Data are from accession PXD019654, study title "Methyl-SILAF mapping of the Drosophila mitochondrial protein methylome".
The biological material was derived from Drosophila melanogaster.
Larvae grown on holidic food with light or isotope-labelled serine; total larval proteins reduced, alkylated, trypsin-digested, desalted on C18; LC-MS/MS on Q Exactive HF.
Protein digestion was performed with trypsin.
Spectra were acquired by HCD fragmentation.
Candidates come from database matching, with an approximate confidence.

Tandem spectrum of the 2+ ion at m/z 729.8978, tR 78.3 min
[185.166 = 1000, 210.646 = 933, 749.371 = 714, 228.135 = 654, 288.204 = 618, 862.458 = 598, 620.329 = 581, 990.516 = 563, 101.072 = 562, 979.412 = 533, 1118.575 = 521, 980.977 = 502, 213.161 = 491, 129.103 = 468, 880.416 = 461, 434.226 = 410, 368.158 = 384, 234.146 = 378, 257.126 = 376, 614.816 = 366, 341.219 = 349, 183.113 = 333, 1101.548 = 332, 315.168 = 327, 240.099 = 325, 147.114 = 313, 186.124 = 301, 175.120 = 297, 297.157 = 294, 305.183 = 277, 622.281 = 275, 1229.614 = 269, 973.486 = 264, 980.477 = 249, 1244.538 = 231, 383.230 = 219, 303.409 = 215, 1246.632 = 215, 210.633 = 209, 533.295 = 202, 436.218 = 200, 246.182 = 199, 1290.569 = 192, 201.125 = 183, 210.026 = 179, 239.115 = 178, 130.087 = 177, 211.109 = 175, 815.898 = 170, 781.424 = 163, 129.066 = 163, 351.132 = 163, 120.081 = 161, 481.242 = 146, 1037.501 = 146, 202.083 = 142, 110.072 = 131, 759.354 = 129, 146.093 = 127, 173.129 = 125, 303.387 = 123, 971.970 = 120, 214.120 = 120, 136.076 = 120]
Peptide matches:
* LVQQQLESVEASK: 0.99
Modified residues: none; Theoretical neutral mass: 1457.7726 Da; Mass error: +5.8 ppm; Share of listed intensity explained: 44%; Backbone bonds with an ion: 11 of 12; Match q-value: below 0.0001; From protein: LD18447p (mRF1, Q9VK20); Protein's organism: Drosophila melanogaster; Measured neutral mass: 1457.781 Da
Annotated peaks: a2 (185.17), y7 (749.37), y8 (862.46), y6 (620.33), y9 (990.52), Q immonium (101.07), y10 (1118.58), b2 (213.16), y1-H2O (129.10), y4 (434.23), y2 (234.15), y11-H2O 2+ (614.82), b3 (341.22), y10-NH3 (1101.55), y1 (147.11), y3 (305.18), y11-NH3 (1229.61), y9-NH3 (973.49), y11 (1246.63), y5 (533.30), y1-NH3 (130.09)